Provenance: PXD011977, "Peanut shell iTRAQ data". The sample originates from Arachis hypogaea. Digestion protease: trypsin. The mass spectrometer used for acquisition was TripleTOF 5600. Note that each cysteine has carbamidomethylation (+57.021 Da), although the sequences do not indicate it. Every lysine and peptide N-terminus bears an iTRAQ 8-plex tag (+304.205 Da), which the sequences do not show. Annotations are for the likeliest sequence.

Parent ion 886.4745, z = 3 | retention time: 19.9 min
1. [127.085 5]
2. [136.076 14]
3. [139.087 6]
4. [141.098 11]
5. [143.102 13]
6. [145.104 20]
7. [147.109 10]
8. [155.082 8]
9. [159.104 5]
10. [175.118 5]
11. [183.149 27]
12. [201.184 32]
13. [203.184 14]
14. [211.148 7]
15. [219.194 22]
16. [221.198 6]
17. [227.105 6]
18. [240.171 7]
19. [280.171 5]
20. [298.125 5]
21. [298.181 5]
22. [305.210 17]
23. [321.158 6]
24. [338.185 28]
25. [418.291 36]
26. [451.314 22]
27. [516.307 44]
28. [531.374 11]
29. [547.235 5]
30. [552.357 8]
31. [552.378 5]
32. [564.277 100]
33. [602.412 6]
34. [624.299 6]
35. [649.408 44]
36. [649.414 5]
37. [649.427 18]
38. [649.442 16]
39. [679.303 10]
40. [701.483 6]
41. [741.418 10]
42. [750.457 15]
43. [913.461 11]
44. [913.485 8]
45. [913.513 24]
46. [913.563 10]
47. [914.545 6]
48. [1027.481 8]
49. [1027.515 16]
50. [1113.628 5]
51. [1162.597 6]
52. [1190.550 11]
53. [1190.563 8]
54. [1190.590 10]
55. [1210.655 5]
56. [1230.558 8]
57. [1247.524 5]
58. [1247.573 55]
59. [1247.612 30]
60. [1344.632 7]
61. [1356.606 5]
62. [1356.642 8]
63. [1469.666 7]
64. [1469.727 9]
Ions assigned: 451.314 (y1 +K) | 552.357 (y2 +T) | 649.414 (y3 +P) | 750.457 (y4 +T) | 913.513 (y5 +Y) | 1113.628 (y7 +TV) | 516.307 (b2 +PN) | 741.418 (b4 +PQ) | 913.461 (b6 +GD) | 1027.515 (b7 +N) | 1190.563 (b8 +Y) | 1247.612 (b9 +G) | 1344.632 (b10 +P) | 1230.558 (b9-NH3) | 136.076 (Y immonium) | 305.210 (intact tag)
Top hit: PNPQGDNYGPISTVYTPTK
Chance of being right: 99%
Modifications: only the fixed ones
Monoisotopic mass: 2656.3958 Da
Backbone bonds with an ion: 13 of 18
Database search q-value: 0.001
Order not shown by the fragments: P1-N2, P3-Q4, G5-D6, I11-S12, T13-V14